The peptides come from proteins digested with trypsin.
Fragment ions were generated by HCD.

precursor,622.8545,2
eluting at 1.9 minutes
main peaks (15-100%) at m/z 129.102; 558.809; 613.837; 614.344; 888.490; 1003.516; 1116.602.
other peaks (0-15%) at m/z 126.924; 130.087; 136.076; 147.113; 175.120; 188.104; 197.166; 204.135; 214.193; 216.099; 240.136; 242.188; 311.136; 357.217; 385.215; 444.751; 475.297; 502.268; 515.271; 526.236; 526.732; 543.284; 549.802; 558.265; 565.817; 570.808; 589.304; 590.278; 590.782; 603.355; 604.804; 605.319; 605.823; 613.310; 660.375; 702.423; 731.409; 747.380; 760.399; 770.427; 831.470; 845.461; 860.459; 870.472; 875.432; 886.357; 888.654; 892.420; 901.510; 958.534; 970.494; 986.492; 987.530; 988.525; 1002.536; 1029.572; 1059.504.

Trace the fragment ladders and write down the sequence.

The 2+ precursor at m/z 622.8545 corresponds to a neutral mass of 1243.694 Da.

y-ion ladder, read starting at the C-terminus, from H2O plus a proton (19.018):
y1 147.113: +128.095 = K
y 475.297: +328.184 = residues left unassigned
y 603.355: +128.058 = Q
y 702.423: +99.068 = V
y 831.470: +129.047 = E
y 888.490: +57.020 = G
y 1003.516: +115.026 = D
y 1116.602: +113.086 = L/I
From the end of the y ladder to the whole peptide (MH+): 128.10 = K

Reading from the N-terminal end, the b series starts at a proton (1.007):
b2 242.188: +241.181 = perhaps K + L/I (order unknown)
b3 357.217: +115.029 = D
b 543.284: +186.067 = perhaps W, or A + D, or E + G (order unknown)

These steps get as far as KLDGEVQ{328.184}K, leaving the gaps open. L stands for leucine or isoleucine, which have the same mass.

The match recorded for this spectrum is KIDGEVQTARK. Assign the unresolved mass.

328.184: TAR, 328.186 by calculation
The whole peptide comes to 1243.688 Da, against 1243.694 measured.

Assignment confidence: near certain, 99%
Fragment matches:
ion	m/z
y_1-H2O	129.102
y_9	1003.516
y_8	888.490
y_10	1116.602
y_10²⁺	558.809
precursor-NH3²⁺	614.344
precursor-H2O²⁺	613.837
y_6	702.423
y_5	603.355
b_2	242.188
b_3	357.217
y_1	147.113
y_9²⁺	502.268
b_5	543.284
b_10²⁺	549.802
y_9-NH3	986.492
y_1-NH3	130.087
y_8²⁺	444.751
y_7	831.470
a_2	214.193
y_4	475.297
y_8-H2O	870.472
Apparently also in the isolation window: NTAGGIAAQKEGK (2+, m/z 622.83): y_2 204.135, b_2 216.099, y_7 731.409, y_9 901.510, y_10 958.534, y_11 1029.572